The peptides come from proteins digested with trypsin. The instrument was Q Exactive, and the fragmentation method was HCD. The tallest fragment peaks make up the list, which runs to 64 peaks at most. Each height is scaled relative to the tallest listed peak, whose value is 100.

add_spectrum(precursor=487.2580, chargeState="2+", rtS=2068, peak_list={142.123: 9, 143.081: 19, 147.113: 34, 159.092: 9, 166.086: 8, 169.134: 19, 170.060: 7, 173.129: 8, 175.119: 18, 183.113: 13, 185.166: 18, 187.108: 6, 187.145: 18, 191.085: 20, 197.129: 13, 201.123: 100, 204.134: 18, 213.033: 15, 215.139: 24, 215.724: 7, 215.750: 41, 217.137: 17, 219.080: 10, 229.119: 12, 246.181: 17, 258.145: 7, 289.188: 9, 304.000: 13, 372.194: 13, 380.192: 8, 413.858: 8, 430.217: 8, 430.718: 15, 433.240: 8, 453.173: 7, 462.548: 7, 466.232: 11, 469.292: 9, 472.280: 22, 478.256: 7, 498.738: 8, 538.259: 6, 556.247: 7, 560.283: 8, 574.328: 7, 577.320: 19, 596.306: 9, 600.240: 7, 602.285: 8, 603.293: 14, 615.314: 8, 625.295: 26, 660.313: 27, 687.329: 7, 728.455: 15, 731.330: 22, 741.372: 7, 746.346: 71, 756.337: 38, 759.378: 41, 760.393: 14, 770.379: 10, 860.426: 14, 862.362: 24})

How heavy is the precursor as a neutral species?
The calculation (m/z − 1.00728) × 2 returns 972.501 Da.

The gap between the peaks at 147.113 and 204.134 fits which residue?
Subtraction gives 57.021, which matches the residue mass of glycine (G) (57.021).

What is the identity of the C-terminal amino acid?
Lysine, K.

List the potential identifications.
* LTVGHFDGK (confidence 99%)

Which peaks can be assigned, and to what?
759.378 (y_7+) | 147.113 (y_1+) | 660.313 (y_6+) | 215.139 (b_2+) | 187.145 (a_2+) | 204.134 (y_2+) | 430.718 (y_8++) | 603.293 (y_5+) | 860.426 (y_8+) | 197.129 (b_2-H2O+) | 466.232 (y_4+) | 770.379 (b_7+) | 380.192 (y_7++) | 258.145 (internal TVG) | 478.256 (p-H2O++) | 741.372 (y_7-H2O+) | 187.108 (y_2-NH3+)

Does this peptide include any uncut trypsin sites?
No missed sites.

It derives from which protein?
NmrA-like family domain-containing protein 1 (NMRAL1, Q0VCN1), residues 125 to 133.